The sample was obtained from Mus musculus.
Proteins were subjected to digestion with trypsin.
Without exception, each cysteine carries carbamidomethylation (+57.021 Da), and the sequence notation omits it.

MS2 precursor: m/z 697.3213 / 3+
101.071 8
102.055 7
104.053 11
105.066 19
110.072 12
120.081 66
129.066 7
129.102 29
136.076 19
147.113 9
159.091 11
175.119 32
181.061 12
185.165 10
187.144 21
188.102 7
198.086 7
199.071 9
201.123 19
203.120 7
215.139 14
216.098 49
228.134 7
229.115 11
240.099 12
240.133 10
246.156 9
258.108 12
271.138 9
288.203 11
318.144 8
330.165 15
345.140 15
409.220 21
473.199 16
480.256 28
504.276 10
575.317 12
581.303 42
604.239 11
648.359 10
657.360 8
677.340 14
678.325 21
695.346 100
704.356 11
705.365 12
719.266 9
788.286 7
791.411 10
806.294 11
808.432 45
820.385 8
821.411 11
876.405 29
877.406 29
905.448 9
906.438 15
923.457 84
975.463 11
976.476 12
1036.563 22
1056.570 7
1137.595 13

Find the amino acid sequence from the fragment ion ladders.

The precursor at m/z 697.3213, charge 3+, has a neutral mass of 2088.942 Da.

From the C-terminus, the y series, with water plus one proton (19.018) as its origin:
y1 175.119: +156.101 = R
y2 246.156: +71.037 = A
y3 409.220: +163.064 = Y
y4 480.256: +71.036 = A
y5 581.303: +101.047 = T
y6 695.346: +114.043 = N
y7 808.432: +113.086 = L/I
y8 923.457: +115.025 = D
y10 1137.595: +214.138 = a gap that may be L/I + T (this step gives no order)
MH+ - last y ion: 952.35 = a gap (residues unknown)

b series (read from the N-terminus; start 1.007, a proton):
b2 216.098: +215.091 = a gap that may be N + T, or Q + S (this step gives no order)
b3 345.140: +129.042 = E
b4 473.199: +128.059 = Q
b5 604.239: +131.040 = M
b6 719.266: +115.027 = D
b7 806.294: +87.028 = S

Between the cleavages of b 806.294 and y 1137.595, by the precursor mass: 147.07 = F

Reading, N- to C-terminus: (215.091 Da)EQMDSF(214.138 Da)DLNTAYAR (unresolved stretches are given as masses). L stands for leucine or isoleucine, which have the same mass.

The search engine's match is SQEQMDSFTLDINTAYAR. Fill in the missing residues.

SQ accounts for the 215.091 gap (calc. 215.091).
TL accounts for the 214.138 gap (calc. 214.132).
The peptide's calculated mass is 2088.942 Da.

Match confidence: firm
Peak labels: y6 at 695.346, y8 at 923.457, F immonium at 120.081, b2 at 216.098, y7 at 808.432, y5 at 581.303, y1 at 175.119, y4 at 480.256, y3 at 409.220, y6-NH3 at 678.325, int. TL-CO at 187.144, Y immonium at 136.076, b4 at 473.199, int. TLD at 330.165, y8-NH3 at 906.438, b3 at 345.140, int. TL at 215.139, y6-H2O at 677.340, y10 at 1137.595, int. QE at 258.108, int. QE-H2O at 240.099, M immonium at 104.053, b7 at 806.294, b5 at 604.239, y7-NH3 at 791.411, y2 at 246.156, y8-H2O at 905.448, b6 at 719.266, b2-NH3 at 199.071, Q immonium at 101.071, b7-H2O at 788.286, b2-H2O at 198.086, E immonium at 102.055, int. IN at 228.134, a2 at 188.102
Probable second peptide in the scan: VGNIEIKDLMVGDEASELR (3+, m/z 696.69): b3 at 271.138, y2 at 288.203, y4 at 504.276, y5 at 575.317, y6 at 704.356, y8 at 876.405